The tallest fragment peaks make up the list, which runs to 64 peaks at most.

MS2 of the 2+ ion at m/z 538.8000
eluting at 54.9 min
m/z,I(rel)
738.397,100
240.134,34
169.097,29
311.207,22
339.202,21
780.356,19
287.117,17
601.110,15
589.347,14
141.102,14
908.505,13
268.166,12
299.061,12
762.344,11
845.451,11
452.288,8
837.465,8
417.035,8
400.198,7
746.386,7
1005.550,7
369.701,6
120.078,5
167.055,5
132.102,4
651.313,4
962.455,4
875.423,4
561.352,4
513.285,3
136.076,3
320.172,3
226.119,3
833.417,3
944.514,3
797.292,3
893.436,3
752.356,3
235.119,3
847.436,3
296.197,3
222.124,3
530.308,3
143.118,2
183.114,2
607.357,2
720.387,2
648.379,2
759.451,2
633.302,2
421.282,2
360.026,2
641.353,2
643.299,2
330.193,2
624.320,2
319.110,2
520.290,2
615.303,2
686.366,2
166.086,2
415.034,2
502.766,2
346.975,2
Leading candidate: APAVPQLLHM, very strong, 99%
Elemental formula: C49H81N13O12S | Calculated mass: 1075.5848 Da | Backbone bonds with an ion: 7 of 9 | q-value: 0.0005 | From protein: Nuclear factor NF-kappa-B p100 subunit (NFKB2, Q00653) | Protein positions: 586-595 | Observed mass: 1075.585 Da
Ion assignments: 141.102 -> a2, 169.097 -> b2, 222.124 -> b3-H2O, 226.119 -> int. PQ, 240.134 -> b3, 268.166 -> int. PAV, 287.117 -> y2, 311.207 -> a4, 339.202 -> b4, 369.701 -> y6^2, 400.198 -> y3, 452.288 -> int. PQLL, 513.285 -> y4, 589.347 -> int. PQLLH, 624.320 -> y5-NH3, 738.397 -> y6, 837.465 -> y7, 908.505 -> y8, 1005.550 -> y9

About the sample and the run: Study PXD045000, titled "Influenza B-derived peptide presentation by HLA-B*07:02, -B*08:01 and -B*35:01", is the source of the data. Taxonomy: Homo sapiens. Sample details: strain: C1R.B*07:02; material: B-lymphoblastoid cells; genotype: transfected with HLA-B*07:02; treatment: uninfected; extract: HLA class I peptides immunopurified with W6/32 antibody; fraction: pool 5. A protease was not used on the sample before the peptides were measured. Instrument = Q Exactive.